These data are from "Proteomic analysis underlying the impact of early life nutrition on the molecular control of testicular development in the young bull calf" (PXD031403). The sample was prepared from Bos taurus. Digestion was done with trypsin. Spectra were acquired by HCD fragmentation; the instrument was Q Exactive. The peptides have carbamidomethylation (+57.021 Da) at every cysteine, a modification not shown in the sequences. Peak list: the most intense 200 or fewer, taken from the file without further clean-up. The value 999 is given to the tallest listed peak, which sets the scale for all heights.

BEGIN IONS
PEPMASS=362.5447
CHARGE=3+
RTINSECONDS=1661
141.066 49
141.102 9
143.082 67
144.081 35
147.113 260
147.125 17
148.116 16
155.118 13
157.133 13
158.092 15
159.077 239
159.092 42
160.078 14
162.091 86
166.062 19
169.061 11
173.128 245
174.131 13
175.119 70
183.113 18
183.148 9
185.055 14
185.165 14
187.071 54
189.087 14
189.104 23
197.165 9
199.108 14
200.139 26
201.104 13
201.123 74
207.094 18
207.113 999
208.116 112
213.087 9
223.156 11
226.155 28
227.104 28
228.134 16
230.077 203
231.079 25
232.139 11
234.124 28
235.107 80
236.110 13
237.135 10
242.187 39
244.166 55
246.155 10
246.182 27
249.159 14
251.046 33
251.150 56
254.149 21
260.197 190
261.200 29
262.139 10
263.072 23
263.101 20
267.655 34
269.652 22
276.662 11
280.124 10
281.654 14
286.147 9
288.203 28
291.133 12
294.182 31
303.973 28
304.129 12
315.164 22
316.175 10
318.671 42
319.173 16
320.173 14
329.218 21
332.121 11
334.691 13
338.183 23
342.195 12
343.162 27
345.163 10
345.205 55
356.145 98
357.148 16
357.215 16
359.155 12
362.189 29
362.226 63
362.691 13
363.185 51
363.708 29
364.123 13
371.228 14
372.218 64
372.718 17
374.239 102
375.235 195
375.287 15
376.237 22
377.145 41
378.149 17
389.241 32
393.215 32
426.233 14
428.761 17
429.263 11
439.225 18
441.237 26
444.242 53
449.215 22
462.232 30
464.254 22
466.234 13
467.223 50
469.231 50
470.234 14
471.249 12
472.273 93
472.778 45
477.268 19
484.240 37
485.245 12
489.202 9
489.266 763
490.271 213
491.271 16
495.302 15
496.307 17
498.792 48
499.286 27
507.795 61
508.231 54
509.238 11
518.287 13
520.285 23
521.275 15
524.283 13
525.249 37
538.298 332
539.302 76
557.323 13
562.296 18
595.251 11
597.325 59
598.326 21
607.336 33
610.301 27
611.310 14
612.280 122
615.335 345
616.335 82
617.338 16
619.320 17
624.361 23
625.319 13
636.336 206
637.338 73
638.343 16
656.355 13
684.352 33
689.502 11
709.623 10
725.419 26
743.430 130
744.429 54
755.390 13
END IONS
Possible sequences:
1. AASIKPEEIK - very high
Monoisotopic mass: 1084.6128 Da
Mass error: -0.5 ppm
Backbone bonds with an ion: 9 of 9
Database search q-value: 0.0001
Protein: Cyclin-T1 (CCNT1, Q6T8E9)
Location: 473-482
Neutral mass: 1084.612 Da
Residues the ladder does not order: none
Explained peaks: {"615.335": "y5", "147.113": "y1", "260.197": "y2", "743.430": "y6", "356.145": "int PEE", "472.273": "y8++", "616.335": "y5 iso1", "143.082": "b2", "372.218": "y6++", "507.795": "y9++", "597.325": "y5-H2O", "744.429": "y6 iso1", "469.231": "int PEEI", "498.792": "y9-H2O++", "472.778": "y8++ iso1", "242.187": "y2-H2O", "484.240": "int KPEE", "389.241": "y3", "261.200": "y2 iso1", "499.286": "y9-NH3++", "725.419": "y6-H2O", "329.218": "int SIK", "598.326": "y5-H2O iso1", "372.718": "y6++ iso1", "428.761": "y7++", "617.338": "y5 iso2", "148.116": "y1 iso1", "357.148": "int PEE iso1", "371.228": "y3-H2O", "470.234": "int PEEI iso1", "518.287": "y4", "485.245": "int KPEE iso1", "429.263": "y7++ iso1"}